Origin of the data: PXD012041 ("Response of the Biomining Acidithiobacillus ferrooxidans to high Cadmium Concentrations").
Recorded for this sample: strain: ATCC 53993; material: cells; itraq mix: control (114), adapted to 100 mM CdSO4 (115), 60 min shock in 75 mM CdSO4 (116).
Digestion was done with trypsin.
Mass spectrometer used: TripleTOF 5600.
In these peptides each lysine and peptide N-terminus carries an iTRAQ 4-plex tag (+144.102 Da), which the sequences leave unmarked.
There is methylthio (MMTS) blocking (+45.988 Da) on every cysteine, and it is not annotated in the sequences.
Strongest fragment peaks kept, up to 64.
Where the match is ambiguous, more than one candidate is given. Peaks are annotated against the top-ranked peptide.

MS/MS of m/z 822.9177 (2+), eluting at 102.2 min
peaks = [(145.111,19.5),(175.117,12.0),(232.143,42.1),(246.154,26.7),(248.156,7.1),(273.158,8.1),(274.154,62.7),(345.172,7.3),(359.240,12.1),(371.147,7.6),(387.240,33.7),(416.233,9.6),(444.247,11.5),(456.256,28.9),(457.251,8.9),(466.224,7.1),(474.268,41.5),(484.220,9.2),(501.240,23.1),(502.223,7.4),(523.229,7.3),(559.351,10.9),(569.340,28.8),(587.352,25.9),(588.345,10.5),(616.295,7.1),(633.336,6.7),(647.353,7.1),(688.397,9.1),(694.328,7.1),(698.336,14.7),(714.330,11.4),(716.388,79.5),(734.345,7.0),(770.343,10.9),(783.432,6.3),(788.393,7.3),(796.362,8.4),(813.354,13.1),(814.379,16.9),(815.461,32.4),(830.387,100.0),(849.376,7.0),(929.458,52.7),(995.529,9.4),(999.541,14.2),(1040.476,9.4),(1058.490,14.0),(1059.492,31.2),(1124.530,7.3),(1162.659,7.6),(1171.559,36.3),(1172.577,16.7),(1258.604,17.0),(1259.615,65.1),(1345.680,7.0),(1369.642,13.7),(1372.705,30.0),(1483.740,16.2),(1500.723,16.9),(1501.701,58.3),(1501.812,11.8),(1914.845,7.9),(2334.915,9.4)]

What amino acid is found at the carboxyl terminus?
Residue: arginine (R).

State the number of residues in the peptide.
It has 14 residues.

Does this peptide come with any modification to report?
Nope.

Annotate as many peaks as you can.
175.117: y1 +R | 232.143: y2 +G | 501.240: y5 +GPD | 830.387: y8 +PTM | 929.458: y9 +V | 1058.490: y10 +E | 1171.559: y11 +L | 1258.604: y12 +S | 274.154: b1 +E | 387.240: b2 +I | 474.268: b3 +S | 587.352: b4 +L | 716.388: b5 +E | 815.461: b6 +V | 484.220: y5-NH3 | 813.354: y8-NH3 | 1040.476: y10-H2O | 456.256: b3-H2O | 569.340: b4-H2O | 246.154: a1 | 359.240: a2 | 688.397: a5

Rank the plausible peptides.
1. EISLEVPTMGPDGR (confident)

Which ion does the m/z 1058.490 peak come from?
The peak at m/z 1058.490 is the ion y10, which here means the last 10 residues (EVPTMGPDGR), charge 1+.